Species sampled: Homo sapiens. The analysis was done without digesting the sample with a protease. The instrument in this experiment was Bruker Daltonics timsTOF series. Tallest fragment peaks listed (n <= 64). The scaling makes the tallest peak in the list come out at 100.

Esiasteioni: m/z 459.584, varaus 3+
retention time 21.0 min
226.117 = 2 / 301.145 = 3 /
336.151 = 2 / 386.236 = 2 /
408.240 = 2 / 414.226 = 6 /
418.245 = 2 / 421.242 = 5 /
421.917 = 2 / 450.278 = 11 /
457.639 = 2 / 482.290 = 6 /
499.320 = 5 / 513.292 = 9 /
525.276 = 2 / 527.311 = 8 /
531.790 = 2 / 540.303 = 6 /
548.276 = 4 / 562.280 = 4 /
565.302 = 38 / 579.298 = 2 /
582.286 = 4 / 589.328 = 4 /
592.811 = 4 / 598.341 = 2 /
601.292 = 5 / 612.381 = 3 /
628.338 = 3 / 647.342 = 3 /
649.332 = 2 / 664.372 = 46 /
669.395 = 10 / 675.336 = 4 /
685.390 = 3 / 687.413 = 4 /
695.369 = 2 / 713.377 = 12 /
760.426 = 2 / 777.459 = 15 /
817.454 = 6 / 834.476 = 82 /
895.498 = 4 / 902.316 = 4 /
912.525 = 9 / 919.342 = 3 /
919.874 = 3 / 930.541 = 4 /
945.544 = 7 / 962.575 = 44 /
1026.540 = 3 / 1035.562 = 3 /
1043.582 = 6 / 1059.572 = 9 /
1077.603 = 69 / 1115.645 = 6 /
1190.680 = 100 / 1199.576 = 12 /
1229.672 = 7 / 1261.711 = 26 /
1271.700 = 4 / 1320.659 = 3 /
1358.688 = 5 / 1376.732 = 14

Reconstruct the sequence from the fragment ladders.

The precursor appears at m/z 459.584 with charge 3+; its neutral mass is 1375.730 Da.

Beginning at water plus a proton (19.018), read the y ions from the C-terminus:
y ion 450.278: +431.260 = a stretch of undetermined residues
y ion 565.302: +115.024 = D
y ion 664.372: +99.070 = V
y ion 777.459: +113.087 = L/I
y ion 834.476: +57.017 = G
y ion 962.575: +128.099 = K
y ion 1077.603: +115.028 = D
y ion 1190.680: +113.077 = L/I
y ion 1261.711: +71.031 = A
Intact peptide (MH+) less the final y ion: 115.03 = D

Result: DALDKGLVD[431.260 Da], incomplete where a mass is shown. L is written for L/I.

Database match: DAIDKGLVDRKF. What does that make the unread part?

RKF weighs 431.264, for the gap of 431.260.
The peptide's calculated mass is 1375.746 Da.

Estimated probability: 0.99
Fragment annotation: 301.15 -> int(DKG); 414.23 -> int(IDKG); 421.24 -> y11^3+; 450.28 -> y3; 548.28 -> y4-NH3; 565.30 -> y4; 582.29 -> b6-H2O; 647.34 -> y5-NH3; 664.37 -> y5; 685.39 -> a7; 695.37 -> b7-H2O; 713.38 -> b7; 760.43 -> y6-NH3; 777.46 -> y6; 817.45 -> y7-NH3; 834.48 -> y7; 945.54 -> y8-NH3; 962.58 -> y8; 1059.57 -> y9-H2O; 1077.60 -> y9; 1190.68 -> y10; 1261.71 -> y11; 1376.73 -> precursor